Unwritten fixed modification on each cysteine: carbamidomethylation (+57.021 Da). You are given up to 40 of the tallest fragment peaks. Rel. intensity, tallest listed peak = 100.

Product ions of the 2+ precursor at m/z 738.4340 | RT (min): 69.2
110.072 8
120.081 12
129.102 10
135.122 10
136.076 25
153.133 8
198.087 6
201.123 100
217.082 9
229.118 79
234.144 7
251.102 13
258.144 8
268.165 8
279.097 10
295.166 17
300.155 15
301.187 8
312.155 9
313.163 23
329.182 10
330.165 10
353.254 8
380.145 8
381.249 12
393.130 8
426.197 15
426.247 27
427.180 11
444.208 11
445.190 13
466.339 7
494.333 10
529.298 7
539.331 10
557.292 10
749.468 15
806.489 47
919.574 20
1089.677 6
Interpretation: DIASGLIGPLILCK(+6) 99%
PTMs: a heavy SILAC label on K14; Molecular formula: C60[13C]6H116N16O19S; Calculated mass: 1474.8525 Da; Precursor error: +0.7 ppm; Matched intensity: 68%; Cleavages seen: 11 of 13; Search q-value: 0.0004; Protein: Ceruloplasmin (Cp, Q61147); Protein positions: 187-200
Assigned peaks: {"y1-H2O": 135.122, "y1": 153.133, "a2": 201.123, "b2": 229.118, "internal SGL": 258.144, "internal IGP": 268.165, "b3": 300.155, "y2": 313.163, "internal IASG": 329.182, "internal LIGP": 381.249, "b5-H2O": 426.197, "y3": 426.247, "b5": 444.208, "a6": 529.298, "y4": 539.331, "b6": 557.292, "y6": 749.468, "y7": 806.489, "y8": 919.574, "y10": 1089.677}

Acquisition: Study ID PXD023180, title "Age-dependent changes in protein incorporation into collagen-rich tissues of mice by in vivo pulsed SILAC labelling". Taxonomy: Mus musculus. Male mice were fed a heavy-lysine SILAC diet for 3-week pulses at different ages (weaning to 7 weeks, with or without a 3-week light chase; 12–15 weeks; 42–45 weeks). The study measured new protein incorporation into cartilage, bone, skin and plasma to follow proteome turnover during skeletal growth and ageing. Bone/cartilage: DTT/IAA, 4 M GuHCl, trypsin; plasma and cryomilled skin: urea/SDS extraction, methanol/chloroform precipitation, trypsin; C18 SPE. Nano-LC (50 cm EASY-Spray, 60 min gradient) on Orbitrap Fusion Lumos or Q Exactive HF. The sample: treatment: pulsed SILAC heavy lysine diet. The protein sample was treated with trypsin for digestion. Precursors were fragmented using HCD.